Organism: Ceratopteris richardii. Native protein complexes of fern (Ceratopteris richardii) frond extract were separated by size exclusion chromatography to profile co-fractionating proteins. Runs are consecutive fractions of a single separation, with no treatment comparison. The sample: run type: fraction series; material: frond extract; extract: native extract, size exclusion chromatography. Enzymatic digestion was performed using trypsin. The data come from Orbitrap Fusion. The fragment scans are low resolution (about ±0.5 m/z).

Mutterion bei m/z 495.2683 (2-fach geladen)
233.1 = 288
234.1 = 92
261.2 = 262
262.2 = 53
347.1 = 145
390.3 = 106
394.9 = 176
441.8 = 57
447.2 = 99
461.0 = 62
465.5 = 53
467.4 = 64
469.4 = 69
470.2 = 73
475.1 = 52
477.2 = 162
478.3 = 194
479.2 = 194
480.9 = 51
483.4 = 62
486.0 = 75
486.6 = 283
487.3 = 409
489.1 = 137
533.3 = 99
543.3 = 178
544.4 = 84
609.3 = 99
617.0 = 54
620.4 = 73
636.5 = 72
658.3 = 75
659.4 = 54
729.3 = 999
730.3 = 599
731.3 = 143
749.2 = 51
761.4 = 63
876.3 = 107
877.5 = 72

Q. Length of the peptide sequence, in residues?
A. 9 residues in total.

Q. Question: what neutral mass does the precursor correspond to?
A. 988.522 Da, calculated as (m/z − 1.00728) × 2.

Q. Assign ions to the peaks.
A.
729.3 → y_7
730.3 → y_7+i
233.1 → a_2
261.2 → b_2
543.3 → y_5
876.3 → y_8
447.2 → b_4
544.4 → y_5+i
658.3 → y_6
877.5 → y_8+i

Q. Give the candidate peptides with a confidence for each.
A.
- IFADPAVEK: confident, 99%

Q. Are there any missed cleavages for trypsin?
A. No.

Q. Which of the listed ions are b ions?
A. b2 and b4.